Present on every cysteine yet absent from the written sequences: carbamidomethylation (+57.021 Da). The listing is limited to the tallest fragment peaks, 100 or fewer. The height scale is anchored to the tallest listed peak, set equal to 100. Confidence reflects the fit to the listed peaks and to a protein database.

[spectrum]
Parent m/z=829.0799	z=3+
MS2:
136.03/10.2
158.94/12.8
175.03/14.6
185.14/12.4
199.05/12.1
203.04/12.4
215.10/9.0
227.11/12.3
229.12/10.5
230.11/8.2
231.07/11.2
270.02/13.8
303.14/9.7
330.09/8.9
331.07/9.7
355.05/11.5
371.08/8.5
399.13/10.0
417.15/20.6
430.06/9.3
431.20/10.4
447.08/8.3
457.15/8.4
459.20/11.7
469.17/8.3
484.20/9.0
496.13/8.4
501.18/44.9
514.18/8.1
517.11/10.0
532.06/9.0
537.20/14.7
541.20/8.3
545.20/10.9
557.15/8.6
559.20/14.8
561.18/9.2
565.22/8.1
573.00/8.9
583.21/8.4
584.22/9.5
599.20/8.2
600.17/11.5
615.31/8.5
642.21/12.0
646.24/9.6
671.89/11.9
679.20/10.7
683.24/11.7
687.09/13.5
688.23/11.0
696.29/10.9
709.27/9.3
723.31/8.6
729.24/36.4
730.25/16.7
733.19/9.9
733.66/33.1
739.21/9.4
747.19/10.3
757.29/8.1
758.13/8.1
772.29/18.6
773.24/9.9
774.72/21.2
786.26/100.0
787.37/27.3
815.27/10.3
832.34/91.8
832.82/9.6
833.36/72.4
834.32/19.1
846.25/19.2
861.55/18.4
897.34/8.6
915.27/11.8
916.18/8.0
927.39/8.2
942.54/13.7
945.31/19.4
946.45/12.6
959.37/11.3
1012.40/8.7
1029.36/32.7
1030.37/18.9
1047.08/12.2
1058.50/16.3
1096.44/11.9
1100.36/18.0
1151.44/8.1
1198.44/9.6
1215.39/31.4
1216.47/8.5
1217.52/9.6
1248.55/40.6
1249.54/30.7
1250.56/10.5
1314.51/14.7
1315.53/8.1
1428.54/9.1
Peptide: VLGMVDGCLLIVDANEGPMPQTR
Match probability: 0.99
PTMs: only the fixed ones | Molecular formula: C105H177N29O34S3 | Error: +0.2 ppm | Protein match: Large ribosomal subunit assembly factor BipA (bipA, Q10WE5) | Position in protein: 88-110 | Species: Trichodesmium erythraeum | Residues whose order the peaks leave open: V1-G3, M4-C8, P18-M19, P20-T22
Identified fragments: [(175.03, "y(1)"), (185.14, "a(2)"), (270.02, "b(3)"), (501.18, "y(4)"), (729.24, "y(6)"), (730.25, "y(6) 13C"), (786.26, "y(7)"), (787.37, "y(7) 13C"), (832.34, "b(8)"), (897.34, "y(8)-H2O"), (915.27, "y(8)"), (916.18, "y(8) 13C"), (945.31, "b(9)"), (946.45, "b(9) 13C"), (1029.36, "y(9)"), (1030.37, "y(9) 13C"), (1058.50, "b(10)"), (1100.36, "y(10)"), (1198.44, "y(11)-NH3"), (1215.39, "y(11)"), (1216.47, "y(11) 13C"), (1314.51, "y(12)"), (1315.53, "y(12) 13C")]

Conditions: Sample organism: Trichodesmium erythraeum IMS101. Experimental condition: strain: IMS101. Proteins were cut into peptides with trypsin. The instrument in this experiment was Orbitrap Fusion. Fragment tolerance: 0.5 m/z.